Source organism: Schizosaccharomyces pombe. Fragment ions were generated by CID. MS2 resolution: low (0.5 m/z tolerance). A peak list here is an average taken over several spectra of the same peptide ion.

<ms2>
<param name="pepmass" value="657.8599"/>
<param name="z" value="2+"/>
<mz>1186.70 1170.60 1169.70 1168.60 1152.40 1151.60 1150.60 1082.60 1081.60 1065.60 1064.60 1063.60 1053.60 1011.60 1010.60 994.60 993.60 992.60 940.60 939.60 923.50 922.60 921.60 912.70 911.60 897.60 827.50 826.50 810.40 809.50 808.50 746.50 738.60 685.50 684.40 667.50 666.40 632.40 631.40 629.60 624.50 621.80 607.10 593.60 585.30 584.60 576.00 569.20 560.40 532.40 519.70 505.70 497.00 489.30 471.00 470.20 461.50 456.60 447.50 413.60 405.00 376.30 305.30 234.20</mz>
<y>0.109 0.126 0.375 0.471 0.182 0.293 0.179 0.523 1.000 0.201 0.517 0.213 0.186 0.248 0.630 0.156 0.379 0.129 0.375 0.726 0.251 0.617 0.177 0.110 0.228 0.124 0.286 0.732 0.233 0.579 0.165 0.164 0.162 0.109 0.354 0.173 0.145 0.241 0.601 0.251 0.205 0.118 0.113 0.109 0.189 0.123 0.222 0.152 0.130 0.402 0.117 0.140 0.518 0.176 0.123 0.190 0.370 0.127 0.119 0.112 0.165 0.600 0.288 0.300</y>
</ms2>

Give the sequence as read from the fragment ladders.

With m/z 657.8599 and charge 2+, the precursor has a neutral mass of 1313.705 Da.

The y-ion series, read from the C-terminus, with a start of 19.018 (water plus a proton):
y2 234.20: +215.18 = possibly K/Q + S, or N + T
y3 305.30: +71.10 = A
y4 376.30: +71.00 = A
y5 489.30: +113.00 = L/I
y6 560.40: +71.10 = A
y7 631.40: +71.00 = A
y8 746.50: +115.10 = D
y? 1186.70: +440.20 = a gap (residues unknown)
The gap from the last y ion to the whole peptide (MH+) is 128.01, which corresponds to K/Q

The b-ion series, read from the N-terminus, with a start of 1.007 (one proton):
b? 684.40: +683.39 = a gap (residues unknown)
b? 826.50: +142.10 = perhaps A + A
b? 939.60: +113.10 = L/I
b? 1010.60: +71.00 = A
b? 1081.60: +71.00 = A
b? 1168.60: +87.00 = S
Last b -> MH+ - H2O (whole peptide): 128.10 = K/Q

Putting the steps together: (K/Q)[440.20 Da]DAALAAS(K/Q). This is not a full sequence. Any L could be I.

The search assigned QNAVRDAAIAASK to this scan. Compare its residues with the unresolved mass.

440.20 Da is NAVR, whose residues add up to 440.250.
Whole peptide: calculated 1313.705 Da, measured 1313.705.

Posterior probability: 98%
Marked peaks: 1081.60 -> b11, 826.50 -> b8, 939.60 -> b9, 1010.60 -> b10, 631.40 -> y7, 376.30 -> y4, 1082.60 -> b11+i, 1064.60 -> b11-NH3, 1168.60 -> b12, 993.60 -> b10-NH3, 940.60 -> b9+i, 1169.70 -> b12+i, 684.40 -> b6, 234.20 -> y2, 1151.60 -> b12-NH3, 305.30 -> y3, 827.50 -> b8+i, 1011.60 -> b10+i, 632.40 -> y7+i, 911.60 -> a9, 1063.60 -> b11-H2O, 1065.60 -> b11-NH3+i, 1053.60 -> a11, 1152.40 -> b12-NH3+i, 1150.60 -> b12-H2O, 921.60 -> b9-H2O, 489.30 -> y5, 808.50 -> b8-H2O, 746.50 -> y8, 994.60 -> b10-NH3+i, 666.40 -> b6-H2O, 560.40 -> y6, 992.60 -> b10-H2O, 1186.70 -> y12, 685.50 -> b6+i